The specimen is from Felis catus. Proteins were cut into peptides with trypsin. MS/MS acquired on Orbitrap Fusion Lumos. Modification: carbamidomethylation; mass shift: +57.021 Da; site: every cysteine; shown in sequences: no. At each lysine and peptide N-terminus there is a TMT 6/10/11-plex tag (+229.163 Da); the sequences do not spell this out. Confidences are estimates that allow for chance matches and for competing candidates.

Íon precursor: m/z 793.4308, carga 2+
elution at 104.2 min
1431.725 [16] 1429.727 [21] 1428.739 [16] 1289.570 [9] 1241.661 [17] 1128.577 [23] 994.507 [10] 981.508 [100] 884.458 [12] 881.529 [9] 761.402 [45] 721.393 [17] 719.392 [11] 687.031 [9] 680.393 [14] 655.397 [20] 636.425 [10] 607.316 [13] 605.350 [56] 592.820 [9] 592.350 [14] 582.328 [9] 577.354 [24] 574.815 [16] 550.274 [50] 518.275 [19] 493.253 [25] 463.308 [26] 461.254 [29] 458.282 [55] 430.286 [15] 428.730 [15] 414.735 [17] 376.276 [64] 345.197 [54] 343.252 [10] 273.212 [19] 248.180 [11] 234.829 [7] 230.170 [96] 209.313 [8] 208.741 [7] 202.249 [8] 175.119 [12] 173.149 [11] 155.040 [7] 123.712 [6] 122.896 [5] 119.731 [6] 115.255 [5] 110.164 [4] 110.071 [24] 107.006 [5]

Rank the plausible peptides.
1. DLFPYEESK (99%)

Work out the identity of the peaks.
m/z 230.170: intact tag
m/z 345.197: b1
m/z 376.276: y1
m/z 430.286: a2
m/z 458.282: b2
m/z 463.308: y2
m/z 577.354: a3
m/z 592.350: y3
m/z 605.350: b3
m/z 721.393: y4
m/z 884.458: y5
m/z 981.508: y6
m/z 994.507: b6
m/z 1128.577: y7
m/z 1241.661: y8